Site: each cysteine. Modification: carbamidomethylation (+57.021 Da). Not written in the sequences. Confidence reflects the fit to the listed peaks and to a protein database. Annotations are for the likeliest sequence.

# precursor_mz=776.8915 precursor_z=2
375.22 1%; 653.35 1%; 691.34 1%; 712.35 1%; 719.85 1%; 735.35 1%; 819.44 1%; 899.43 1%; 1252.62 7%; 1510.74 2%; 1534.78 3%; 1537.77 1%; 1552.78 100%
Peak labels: y7 at 819.44, precursor at 1552.78
Proposed peptide: IRGDYEMEIASLR
Chance of being right: 60%
Not ruled out: something unlisted [40%]

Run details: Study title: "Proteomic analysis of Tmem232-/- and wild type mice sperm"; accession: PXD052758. The sample originates from Mus musculus. Sample details: material: sperm from caudal epididymis; time: 8 weeks old; multiplexed genotypes: Tmem232 knockout and wild type. Proteolytic enzyme: trypsin. The peptides were measured on timsTOF Pro. Note that fragments of known charge are reported as if singly charged.